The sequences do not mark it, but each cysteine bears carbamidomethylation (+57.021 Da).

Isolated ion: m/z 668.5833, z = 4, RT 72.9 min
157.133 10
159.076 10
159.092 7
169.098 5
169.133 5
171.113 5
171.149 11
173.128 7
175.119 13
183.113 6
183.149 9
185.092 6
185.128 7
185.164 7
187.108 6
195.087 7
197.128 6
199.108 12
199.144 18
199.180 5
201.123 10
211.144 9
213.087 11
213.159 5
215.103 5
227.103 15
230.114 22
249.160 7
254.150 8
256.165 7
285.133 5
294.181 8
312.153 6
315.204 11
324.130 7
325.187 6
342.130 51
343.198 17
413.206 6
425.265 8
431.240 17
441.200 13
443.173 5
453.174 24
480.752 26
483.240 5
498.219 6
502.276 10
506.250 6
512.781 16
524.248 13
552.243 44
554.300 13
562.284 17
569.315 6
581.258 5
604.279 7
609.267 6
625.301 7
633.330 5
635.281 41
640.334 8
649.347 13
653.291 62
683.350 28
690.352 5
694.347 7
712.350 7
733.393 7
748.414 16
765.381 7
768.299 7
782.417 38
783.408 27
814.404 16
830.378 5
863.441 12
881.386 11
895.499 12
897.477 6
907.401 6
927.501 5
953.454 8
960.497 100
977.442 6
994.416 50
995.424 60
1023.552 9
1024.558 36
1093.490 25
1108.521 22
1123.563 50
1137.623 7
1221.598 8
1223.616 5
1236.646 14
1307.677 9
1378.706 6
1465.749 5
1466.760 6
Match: HGEEVTPEDVLSAAIYPDVFAHFK
Probability correct: 99%
Modified residues: none; Elemental formula: C123H179N29O38; Calculated monoisotopic mass: 2670.2966 Da; Precursor error: +2.8 ppm; Intensity explained: 65%; Protein match: Pyruvate carboxylase (PC, A0A6J2BZN5); Position in protein: 1010-1033; Species: Zalophus californianus; Precursor neutral mass: 2670.304 Da; Residues the ladder does not order: H1-G2, P7-D9, F23-K24
Ions assigned: AI-CO internal = 157.133 | SA internal = 159.076 | TP-CO internal = 171.113 | VT-CO internal = 173.128 | VT-H2O internal = 183.113 | PD-CO internal = 185.092 | AI internal = 185.128 | VL-CO internal = 185.164 | DV-CO internal = 187.108 | b2 = 195.087 | TP internal = 199.108 | VT internal = 201.123 | PD internal = 213.087 | VL internal = 213.159 | DV internal = 215.103 | PE internal = 227.103 | SAA internal = 230.114 | AAI internal = 256.165 | HF internal = 285.133 | y2 = 294.181 | b3 = 324.130 | PED internal = 342.130 | LSAA internal = 343.198 | y3 = 431.240 | PEDV internal = 441.200 | b4 = 453.174 | y8++ = 480.752 | y4 = 502.276 | a5 = 524.248 | b5 = 552.243 | y9++ = 562.284 | b6-H2O = 635.281 | y5 = 649.347 | b6 = 653.291 | y6 = 748.414 | y21+++ = 783.408 | y7 = 863.441 | b18-H2O++ = 953.454 | y8 = 960.497 | b9 = 994.416 | b9 iso1 = 995.424 | b10 = 1093.490 | y9 = 1123.563 | y10 = 1236.646 | y11 = 1307.677 | y12 = 1378.706 | y13 = 1465.749 | y13 iso1 = 1466.760

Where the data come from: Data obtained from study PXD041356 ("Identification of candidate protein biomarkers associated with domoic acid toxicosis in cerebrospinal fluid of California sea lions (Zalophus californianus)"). Sample: Zalophus californianus. Sample conditions: material: cerebrospinal fluid; setting: stranded animals in rehabilitation, collected post-mortem. The digest was prepared with trypsin. Source instrument: Orbitrap Fusion Lumos.